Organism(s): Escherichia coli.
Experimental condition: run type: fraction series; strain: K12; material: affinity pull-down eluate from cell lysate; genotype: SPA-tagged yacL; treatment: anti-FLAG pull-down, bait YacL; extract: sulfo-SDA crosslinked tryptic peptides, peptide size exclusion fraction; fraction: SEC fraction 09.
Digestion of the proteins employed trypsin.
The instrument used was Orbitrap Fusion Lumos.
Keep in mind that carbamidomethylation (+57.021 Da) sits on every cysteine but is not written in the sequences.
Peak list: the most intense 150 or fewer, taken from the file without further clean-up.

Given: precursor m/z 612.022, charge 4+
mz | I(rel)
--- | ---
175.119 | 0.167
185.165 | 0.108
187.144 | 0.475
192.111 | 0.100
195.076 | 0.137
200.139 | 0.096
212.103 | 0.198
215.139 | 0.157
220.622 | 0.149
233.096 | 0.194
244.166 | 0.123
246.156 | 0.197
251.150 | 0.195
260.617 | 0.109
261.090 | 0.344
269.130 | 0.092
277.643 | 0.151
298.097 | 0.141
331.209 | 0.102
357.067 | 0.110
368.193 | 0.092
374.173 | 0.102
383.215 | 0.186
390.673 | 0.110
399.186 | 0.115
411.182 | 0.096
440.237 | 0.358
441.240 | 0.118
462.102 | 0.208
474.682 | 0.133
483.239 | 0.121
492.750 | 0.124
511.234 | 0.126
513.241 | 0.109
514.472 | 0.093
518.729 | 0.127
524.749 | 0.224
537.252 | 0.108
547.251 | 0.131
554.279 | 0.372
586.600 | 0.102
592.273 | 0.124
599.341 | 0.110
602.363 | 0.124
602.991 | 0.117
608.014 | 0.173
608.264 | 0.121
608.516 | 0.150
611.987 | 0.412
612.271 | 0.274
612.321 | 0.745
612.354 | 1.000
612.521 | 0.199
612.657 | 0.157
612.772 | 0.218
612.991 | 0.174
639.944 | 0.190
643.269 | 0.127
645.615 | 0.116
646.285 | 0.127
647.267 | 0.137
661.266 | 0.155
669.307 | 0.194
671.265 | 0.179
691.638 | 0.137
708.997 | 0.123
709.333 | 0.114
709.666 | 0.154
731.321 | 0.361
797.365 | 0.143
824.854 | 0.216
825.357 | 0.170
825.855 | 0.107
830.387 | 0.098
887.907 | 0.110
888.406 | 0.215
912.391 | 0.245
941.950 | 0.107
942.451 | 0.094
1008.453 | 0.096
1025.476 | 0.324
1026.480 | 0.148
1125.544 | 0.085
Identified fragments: 554.279 y5, 440.237 y4, 261.090 b2, 1025.476 y9, 912.391 y8, 824.854 b13^2+, 888.406 y15^2+ M+1, 246.156 y2, 251.150 int(LH), 669.307 y6, 233.096 a2, 383.215 y3, 671.265 b5, 825.357 b13^2+ M+1, 175.119 y1, 661.266 b10^2+, 277.643 y5^2+, 220.622 y4^2+, 1026.480 y9 M+1, 797.365 y7, 298.097 int(HC), 518.729 y17^4+, 643.269 a5, 511.234 b4, 592.273 y15^3+, 483.239 a4, 441.240 y4 M+1, 645.615 y16^3+, 399.186 y7^2+, 887.907 y15^2+, 390.673 y7-NH3^2+, 513.241 y9^2+, 537.252 y5-NH3, 825.855 b13^2+ M+2, 374.173 b3, 192.111 y3^2+, 411.182 int(LHC), 1008.453 y9-NH3, 269.130 y5-NH3^2+
Proposed peptides: {"MELHCPQCQHVLDQDNGHAR": "99%"}
Molecular formula: C98H153N35O33S3
Explained intensity: 43%
Bond coverage: 14 of 19
Source protein: Uncharacterized protein YfgJ (yfgJ, P76575)
Measured neutral mass: 2444.059 Da